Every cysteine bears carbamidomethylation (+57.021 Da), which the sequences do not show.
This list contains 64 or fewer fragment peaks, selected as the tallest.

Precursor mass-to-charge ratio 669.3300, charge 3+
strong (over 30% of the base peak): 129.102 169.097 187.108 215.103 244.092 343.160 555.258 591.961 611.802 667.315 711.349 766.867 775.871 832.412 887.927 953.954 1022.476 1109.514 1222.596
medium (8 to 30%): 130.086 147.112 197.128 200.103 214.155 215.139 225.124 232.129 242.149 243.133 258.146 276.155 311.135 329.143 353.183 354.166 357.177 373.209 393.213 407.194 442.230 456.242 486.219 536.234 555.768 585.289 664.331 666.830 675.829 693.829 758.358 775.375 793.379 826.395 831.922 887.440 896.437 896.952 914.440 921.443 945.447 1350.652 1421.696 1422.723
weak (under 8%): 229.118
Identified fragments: 129.102 y_1-H2O+; 130.086 y_1-NH3+; 147.112 y_1+; 187.108 a_2+; 200.103 int(AQ); 214.155 int(QL-CO); 215.103 b_2+; 215.139 int(LQ[+0.9840]-CO); 242.149 int(QL); 243.133 int(LQ[+0.9840]); 244.092 int(DQ); 258.146 y_2-H2O+; 276.155 y_2+; 329.143 int(Q[+0.9840]AQ); 343.160 b_3+; 357.177 int(DQL); 407.194 y_3+; 442.230 int(QLQ[+0.9840]A); 456.242 b_4+; 486.219 int(DQLQ[+0.9840]); 536.234 y_4+; 555.258 y_9++; 585.289 b_5+; 611.802 y_10++; 664.331 y_5+; 666.830 y_11-H2O++; 667.315 y_11-NH3++; 675.829 y_11++; 711.349 y_12++; 766.867 y_13-H2O++; 775.375 y_6-H2O+; 775.871 y_13++; 793.379 y_6+; 832.412 y_14++; 887.440 y_15-H2O++; 887.927 y_15-NH3++; 896.437 y_15++; 921.443 y_7+; 945.447 y_16-NH3++; 953.954 y_16++; 1022.476 y_8+; 1109.514 y_9+; 1222.596 y_10+; 1350.652 y_11+; 1421.696 y_12+
Top hit: VDQLQ[+0.9840]AQLSTQEKEMEK (prob. 0.99)
Modifications: deamidation on Q5
Formula: C83H140N22O33S
Mass error: +0.4 ppm
Bond coverage: 16 of 16
Species: Homo sapiens
Measured neutral mass: 2004.968 Da
Residues the ladder does not order: none

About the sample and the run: The analysed material came from Homo sapiens. Protein digestion was performed with trypsin. The method of fragmentation was HCD.